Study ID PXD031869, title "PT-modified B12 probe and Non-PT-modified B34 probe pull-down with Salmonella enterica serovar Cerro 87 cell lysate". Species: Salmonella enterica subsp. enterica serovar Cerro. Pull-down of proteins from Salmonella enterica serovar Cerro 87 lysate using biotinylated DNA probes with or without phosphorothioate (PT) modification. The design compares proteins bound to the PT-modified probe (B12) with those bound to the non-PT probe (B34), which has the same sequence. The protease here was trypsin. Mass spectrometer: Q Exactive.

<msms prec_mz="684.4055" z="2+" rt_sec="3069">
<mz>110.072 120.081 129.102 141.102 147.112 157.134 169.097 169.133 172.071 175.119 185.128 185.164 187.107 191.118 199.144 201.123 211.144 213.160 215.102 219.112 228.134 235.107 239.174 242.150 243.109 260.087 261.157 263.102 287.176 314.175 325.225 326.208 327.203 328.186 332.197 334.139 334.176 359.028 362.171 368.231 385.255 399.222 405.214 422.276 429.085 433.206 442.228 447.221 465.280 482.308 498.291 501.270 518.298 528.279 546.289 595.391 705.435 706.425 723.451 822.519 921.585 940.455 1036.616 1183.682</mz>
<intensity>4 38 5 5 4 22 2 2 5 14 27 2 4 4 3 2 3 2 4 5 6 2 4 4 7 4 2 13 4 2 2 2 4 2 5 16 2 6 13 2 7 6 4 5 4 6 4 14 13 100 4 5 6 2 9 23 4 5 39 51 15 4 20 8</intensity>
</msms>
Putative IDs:
1. LAFDVVQLPPLR (confidence 0.99)
Modified residues: none | Molecular formula: C65H106N16O16 | Monoisotopic mass: 1366.7973 Da | Precursor mass error: -0.6 ppm | Explained intensity: 83% | Bonds covered: 9 of 11 | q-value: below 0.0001
Explained peaks: 175.119 y1; 385.255 y3; 482.308 y4; 595.391 y5; 723.451 y6; 822.519 y7; 921.585 y8; 1036.616 y9; 1183.682 y10; 185.128 b2; 332.197 b3; 447.221 b4; 546.289 b5; 368.231 y3-NH3; 465.280 y4-NH3; 706.425 y6-NH3; 528.279 b5-H2O; 157.134 a2; 518.298 a5; 187.107 internal DV-CO; 191.118 internal AF-CO; 199.144 internal VV; 211.144 internal LP; 215.102 internal DV; 219.112 internal AF; 228.134 internal VQ; 235.107 internal FD-CO; 242.150 internal QL; 263.102 internal FD; 327.203 internal VVQ; 334.139 internal AFD; 362.171 internal FDV; 433.206 internal AFDV; 442.228 internal DVVQ; 120.081 imm. F